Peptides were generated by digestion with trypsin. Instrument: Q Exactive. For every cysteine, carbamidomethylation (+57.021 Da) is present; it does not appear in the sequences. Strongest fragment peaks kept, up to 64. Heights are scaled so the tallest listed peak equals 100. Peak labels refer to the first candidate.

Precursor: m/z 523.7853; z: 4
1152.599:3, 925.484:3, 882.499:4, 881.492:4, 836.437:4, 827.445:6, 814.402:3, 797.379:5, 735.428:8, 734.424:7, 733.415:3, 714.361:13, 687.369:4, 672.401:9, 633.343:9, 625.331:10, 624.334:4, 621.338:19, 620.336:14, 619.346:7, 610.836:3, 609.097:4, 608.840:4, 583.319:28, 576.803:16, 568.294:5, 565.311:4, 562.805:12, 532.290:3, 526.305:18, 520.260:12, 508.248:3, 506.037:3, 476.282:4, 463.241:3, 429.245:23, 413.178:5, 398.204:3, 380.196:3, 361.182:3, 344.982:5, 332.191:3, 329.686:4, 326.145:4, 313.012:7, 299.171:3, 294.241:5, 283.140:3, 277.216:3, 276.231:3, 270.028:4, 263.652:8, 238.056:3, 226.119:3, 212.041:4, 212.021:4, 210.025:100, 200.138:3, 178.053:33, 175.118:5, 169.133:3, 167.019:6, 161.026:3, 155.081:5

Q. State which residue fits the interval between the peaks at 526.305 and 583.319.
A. With a residue mass of 57.021, glycine (G) matches the gap of 57.014.

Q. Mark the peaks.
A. PGA internal 226.12 | y6(2+) 263.65 | PGAG internal 283.14 | b3 326.15 | y4 332.19 | b4 413.18 | y5 429.25 | b9(2+) 463.24 | b5-18 508.25 | b10(2+) 520.26 | y6 526.31 | b11-17(2+) 568.29 | b11(2+) 576.80 | y7 583.32 | b12-18(2+) 624.33 | b6 625.33 | b12(2+) 633.34 | y8 714.36 | b8 797.38 | y9 827.45 | b9 925.48 | b11 1152.60

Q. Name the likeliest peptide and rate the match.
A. STHSLVGDKNIILMGPPGAGK [99%]

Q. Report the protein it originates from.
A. Threonine synthase-like 1 (THNSL1, Q8IYQ7, Homo sapiens), residues 48 to 68.